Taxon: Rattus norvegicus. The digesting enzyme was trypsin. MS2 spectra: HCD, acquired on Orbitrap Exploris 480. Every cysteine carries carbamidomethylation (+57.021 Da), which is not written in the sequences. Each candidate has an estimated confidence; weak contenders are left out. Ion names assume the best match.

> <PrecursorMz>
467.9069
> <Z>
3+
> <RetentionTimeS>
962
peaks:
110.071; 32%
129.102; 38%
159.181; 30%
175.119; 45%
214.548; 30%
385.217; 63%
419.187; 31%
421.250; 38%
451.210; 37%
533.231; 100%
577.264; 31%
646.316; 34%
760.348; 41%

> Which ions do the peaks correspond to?
175.119	y1+ +R
419.187	y3+ +ED
533.231	y4+ +N
646.316	y5+ +L
760.348	y6+ +N
385.217	b3+ +RLD

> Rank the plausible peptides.
RLDKENLNEDR - 0.99